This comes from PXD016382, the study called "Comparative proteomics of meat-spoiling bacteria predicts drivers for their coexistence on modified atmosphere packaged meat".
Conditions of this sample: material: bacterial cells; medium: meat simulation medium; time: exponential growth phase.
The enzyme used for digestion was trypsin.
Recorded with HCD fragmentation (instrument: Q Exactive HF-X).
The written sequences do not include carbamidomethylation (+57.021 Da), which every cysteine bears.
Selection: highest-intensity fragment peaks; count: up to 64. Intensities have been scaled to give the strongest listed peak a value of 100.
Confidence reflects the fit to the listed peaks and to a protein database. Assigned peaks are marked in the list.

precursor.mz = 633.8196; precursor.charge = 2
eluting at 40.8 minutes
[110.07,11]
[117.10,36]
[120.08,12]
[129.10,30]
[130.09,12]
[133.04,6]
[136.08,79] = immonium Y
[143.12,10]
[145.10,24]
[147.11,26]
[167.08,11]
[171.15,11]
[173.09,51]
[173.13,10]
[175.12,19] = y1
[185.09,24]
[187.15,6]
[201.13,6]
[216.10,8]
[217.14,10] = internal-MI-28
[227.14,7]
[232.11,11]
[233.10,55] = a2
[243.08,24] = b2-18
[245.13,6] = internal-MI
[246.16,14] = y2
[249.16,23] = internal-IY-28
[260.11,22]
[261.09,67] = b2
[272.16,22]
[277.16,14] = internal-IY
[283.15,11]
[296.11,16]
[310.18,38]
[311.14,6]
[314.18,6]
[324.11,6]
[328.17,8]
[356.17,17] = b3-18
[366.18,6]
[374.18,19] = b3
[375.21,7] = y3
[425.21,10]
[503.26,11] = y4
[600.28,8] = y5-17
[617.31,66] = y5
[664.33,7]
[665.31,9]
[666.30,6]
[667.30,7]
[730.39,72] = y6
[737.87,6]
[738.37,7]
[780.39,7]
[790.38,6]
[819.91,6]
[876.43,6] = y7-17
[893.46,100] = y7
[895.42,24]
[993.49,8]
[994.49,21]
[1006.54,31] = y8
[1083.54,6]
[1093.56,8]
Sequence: EMIYLNQEAR (high)
Mods: none
Calculated monoisotopic mass: 1265.6074 Da
Matched intensity: 52%
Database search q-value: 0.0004